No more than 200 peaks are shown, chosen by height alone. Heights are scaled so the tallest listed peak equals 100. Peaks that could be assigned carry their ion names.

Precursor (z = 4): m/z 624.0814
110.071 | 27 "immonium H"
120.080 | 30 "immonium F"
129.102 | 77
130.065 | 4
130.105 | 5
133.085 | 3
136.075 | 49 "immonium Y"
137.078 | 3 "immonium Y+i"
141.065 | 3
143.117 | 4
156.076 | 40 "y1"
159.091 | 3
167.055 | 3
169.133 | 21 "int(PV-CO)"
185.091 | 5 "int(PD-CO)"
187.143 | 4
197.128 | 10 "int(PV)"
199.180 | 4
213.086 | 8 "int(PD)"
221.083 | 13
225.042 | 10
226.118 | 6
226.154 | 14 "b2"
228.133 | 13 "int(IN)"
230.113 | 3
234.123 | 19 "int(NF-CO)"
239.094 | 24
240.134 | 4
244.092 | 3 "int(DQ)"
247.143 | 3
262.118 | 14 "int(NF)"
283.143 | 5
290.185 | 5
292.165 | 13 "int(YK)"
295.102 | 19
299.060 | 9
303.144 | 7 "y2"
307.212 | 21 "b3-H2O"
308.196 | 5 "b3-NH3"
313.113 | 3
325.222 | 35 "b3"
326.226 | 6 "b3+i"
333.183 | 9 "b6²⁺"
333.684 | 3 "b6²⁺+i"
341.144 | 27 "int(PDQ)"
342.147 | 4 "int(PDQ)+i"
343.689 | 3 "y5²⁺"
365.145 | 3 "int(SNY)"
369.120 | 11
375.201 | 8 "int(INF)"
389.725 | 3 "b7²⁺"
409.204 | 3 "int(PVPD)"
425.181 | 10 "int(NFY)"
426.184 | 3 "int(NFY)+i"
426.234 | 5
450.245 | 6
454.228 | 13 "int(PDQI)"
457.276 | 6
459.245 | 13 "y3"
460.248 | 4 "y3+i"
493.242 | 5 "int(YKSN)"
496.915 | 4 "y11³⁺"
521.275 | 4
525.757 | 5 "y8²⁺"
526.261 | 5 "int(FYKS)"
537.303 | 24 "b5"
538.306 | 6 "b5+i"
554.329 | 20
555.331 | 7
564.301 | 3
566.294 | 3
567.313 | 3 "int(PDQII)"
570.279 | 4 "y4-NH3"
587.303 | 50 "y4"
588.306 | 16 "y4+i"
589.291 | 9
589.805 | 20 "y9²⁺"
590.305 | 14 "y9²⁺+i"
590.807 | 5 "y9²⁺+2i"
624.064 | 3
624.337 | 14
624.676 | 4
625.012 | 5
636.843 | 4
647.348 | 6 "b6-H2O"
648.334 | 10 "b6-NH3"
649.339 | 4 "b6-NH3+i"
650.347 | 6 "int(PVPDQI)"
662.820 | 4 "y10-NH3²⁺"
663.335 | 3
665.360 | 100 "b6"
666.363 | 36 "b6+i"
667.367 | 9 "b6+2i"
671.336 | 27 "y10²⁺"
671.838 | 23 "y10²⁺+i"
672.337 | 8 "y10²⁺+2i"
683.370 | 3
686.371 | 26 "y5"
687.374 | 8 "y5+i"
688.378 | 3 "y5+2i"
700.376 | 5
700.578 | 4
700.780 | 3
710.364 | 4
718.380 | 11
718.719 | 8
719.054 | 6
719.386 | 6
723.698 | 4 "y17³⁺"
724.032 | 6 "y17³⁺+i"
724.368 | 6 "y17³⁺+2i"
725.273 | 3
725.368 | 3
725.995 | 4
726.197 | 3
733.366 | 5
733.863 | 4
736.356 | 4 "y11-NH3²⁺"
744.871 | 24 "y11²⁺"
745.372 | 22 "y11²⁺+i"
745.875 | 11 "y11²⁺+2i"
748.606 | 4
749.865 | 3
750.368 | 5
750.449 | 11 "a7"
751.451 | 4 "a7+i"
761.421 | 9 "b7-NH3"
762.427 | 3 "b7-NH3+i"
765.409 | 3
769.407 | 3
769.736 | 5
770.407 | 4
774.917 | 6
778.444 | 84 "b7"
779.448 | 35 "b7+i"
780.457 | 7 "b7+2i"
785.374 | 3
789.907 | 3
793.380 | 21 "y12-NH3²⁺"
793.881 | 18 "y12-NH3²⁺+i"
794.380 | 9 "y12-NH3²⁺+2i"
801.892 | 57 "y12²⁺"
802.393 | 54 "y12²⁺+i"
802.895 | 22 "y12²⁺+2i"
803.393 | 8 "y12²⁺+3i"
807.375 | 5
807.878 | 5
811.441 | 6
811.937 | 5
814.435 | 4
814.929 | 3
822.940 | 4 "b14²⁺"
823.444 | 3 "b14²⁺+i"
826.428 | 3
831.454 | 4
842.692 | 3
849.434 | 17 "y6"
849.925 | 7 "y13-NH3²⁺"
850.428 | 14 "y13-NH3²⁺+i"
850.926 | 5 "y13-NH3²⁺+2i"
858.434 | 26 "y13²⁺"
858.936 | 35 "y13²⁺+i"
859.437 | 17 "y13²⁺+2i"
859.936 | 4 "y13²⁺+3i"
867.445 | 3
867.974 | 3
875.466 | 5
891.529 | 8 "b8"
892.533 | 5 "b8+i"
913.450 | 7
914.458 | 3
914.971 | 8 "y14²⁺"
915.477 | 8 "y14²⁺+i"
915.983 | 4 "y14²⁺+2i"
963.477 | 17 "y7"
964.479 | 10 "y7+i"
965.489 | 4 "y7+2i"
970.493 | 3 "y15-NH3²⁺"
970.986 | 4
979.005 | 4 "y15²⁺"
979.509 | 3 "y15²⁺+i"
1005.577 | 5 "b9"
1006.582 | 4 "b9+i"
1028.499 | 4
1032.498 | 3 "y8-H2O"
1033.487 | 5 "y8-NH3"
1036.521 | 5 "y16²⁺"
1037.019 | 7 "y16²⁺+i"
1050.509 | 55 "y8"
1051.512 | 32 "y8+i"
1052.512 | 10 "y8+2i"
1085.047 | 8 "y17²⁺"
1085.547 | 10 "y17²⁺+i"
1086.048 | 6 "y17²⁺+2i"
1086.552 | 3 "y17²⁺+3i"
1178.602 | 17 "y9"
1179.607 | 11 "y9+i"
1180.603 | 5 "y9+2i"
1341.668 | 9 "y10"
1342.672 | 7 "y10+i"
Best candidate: KPVPDQIINFYKSNYVQRFH
Match confidence: 99%
Mods: none
Molecular formula: C117H173N31O30
Calculated monoisotopic mass: 2492.2965 Da
Mass error: +0.0 ppm
Intensity explained: 77%
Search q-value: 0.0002
Protein: Dedicator of cytokinesis protein 2 (DOCK2, Q92608)
Protein's organism: Homo sapiens
Precursor neutral mass: 2492.296 Da

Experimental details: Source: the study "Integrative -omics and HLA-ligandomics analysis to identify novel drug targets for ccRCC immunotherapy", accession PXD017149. Origin (species): Homo sapiens. Conditions of this sample: material: tumor tissue; clinical group: clear cell renal cell carcinoma; extract: HLA class II peptides (Tü39 and L243 immunoprecipitation). Protease treatment was omitted before the peptides were measured. Data were collected with HCD fragmentation on LTQ Orbitrap.